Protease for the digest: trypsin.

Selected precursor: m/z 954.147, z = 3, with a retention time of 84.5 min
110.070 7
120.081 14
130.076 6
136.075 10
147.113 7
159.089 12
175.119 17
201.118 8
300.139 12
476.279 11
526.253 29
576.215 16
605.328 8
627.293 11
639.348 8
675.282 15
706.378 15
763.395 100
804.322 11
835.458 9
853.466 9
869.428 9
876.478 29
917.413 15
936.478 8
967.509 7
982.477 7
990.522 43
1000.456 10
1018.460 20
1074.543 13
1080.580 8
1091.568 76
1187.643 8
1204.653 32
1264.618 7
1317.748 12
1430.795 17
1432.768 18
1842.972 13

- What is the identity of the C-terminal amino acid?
  R, that is, arginine.

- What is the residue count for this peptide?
  The peptide is 26 residues long.

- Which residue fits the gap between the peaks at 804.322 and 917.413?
  With a residue mass of 113.084, leucine or isoleucine (L/I) matches the gap of 113.091.

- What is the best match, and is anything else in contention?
  STEEEVELTPEALDLLTNIGTETSLR
Est. probability: 0.99
Next best: none

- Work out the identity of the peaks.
  175.119 -> y1+ | 476.279 -> y4+ | 526.253 -> int(PEALD) | 576.215 -> b5+ | 605.328 -> y5+ | 675.282 -> b6+ | 706.378 -> y6+ | 763.395 -> y7+ | 804.322 -> b7+ | 876.478 -> y8+ | 917.413 -> b8+ | 990.522 -> y9+ | 1000.456 -> b9-H2O+ | 1018.460 -> b9+ | 1074.543 -> y10-NH3+ | 1091.568 -> y10+ | 1187.643 -> y11-NH3+ | 1204.653 -> y11+ | 1317.748 -> y12+ | 1432.768 -> y13+ | 1842.972 -> y17+

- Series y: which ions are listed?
  y1, y4, y5, y6, y7, y8, y9, y10, y11, y12, y13 and y17.

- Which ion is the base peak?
  m/z 763.395 is identified as y7+, representing the last 7 residues (GTETSLR), charge 1+.

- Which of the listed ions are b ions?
  b5, b6, b7, b8 and b9.